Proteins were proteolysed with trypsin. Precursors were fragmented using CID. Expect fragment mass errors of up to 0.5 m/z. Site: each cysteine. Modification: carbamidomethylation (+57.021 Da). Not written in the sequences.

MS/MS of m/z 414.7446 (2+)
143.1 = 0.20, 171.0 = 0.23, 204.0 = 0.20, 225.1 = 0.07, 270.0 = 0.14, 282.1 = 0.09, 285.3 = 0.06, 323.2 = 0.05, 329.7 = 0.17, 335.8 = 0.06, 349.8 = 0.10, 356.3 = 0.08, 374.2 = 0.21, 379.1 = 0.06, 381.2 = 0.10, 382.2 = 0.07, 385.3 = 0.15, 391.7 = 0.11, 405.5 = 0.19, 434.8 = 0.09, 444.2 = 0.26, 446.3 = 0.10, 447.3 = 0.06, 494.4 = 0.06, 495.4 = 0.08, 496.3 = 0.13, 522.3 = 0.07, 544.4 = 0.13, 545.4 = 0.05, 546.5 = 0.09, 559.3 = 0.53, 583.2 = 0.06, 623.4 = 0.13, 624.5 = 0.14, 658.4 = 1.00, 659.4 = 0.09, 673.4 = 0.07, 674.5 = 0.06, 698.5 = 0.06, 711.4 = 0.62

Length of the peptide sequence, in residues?
8 amino acid residues.

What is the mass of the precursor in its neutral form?
Taking the proton mass 1.00728 off the m/z and then multiplying by 2 gives 827.475 Da.

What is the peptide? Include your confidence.
GIVDPTKV - 0.99

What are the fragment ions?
{"143.1": "a2", "171.0": "b2", "270.0": "b3", "329.7": "y6 2+", "356.3": "b7 2+", "385.3": "b4", "444.2": "y4", "559.3": "y5", "583.2": "b6", "658.4": "y6", "659.4": "y6 isotope", "711.4": "b7"}

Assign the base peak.
m/z 658.4 is due to y6, that is, the last 6 residues (VDPTKV), charge 1+.

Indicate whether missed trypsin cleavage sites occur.
1 altogether: after K7.

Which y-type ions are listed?
y4, y5 and y6.